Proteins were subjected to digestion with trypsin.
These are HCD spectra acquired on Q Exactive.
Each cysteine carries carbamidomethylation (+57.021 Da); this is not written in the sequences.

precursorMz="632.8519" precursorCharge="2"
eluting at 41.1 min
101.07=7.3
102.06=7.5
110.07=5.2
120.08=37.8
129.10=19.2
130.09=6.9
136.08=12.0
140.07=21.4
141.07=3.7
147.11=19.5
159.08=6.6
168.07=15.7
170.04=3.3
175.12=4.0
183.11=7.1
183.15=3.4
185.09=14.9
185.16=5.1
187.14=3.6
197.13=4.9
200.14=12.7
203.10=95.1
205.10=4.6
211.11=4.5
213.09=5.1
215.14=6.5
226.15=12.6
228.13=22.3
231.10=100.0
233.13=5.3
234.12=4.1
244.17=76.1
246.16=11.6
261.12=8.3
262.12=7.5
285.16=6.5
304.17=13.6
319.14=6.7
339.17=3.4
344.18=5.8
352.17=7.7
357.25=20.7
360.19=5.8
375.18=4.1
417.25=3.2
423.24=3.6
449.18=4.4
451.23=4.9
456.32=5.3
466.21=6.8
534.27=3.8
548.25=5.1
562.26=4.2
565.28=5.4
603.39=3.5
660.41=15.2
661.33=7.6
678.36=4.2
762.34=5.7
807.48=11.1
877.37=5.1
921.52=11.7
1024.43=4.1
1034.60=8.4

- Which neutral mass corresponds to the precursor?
  Evaluating 2 × (m/z − 1.00728) gives 1263.689 Da.

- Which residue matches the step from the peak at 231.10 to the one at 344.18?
  The gap is 113.08, which matches leucine or isoleucine (L/I), residue mass 113.08.

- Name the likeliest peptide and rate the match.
  TELNFGFVLPK
How sure: 99%

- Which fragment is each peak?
  m/z 102.06: Imm-E
m/z 120.08: Imm-F
m/z 129.10: y1-H2O
m/z 130.09: y1-NH3
m/z 147.11: y1
m/z 200.14: int LN-CO
m/z 203.10: a2
m/z 205.10: int FG
m/z 213.09: b2-H2O
m/z 226.15: y2-H2O
m/z 228.13: int LN
m/z 231.10: b2
m/z 234.12: int NF-CO
m/z 244.17: y2
m/z 262.12: int NF
m/z 304.17: int GFV
m/z 319.14: int NFG
m/z 344.18: b3
m/z 352.17: int FGF
m/z 357.25: y3
m/z 417.25: int GFVL
m/z 451.23: int FGFV
m/z 456.32: y4
m/z 466.21: int NFGF
m/z 603.39: y5
m/z 660.41: y6
m/z 807.48: y7
m/z 921.52: y8
m/z 1034.60: y9

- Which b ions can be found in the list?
  b2 and b3.

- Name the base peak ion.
  Assignment for m/z 231.10: b2, i.e. the first 2 residues (TE), charge 1+.

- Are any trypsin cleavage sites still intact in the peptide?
  No site was missed.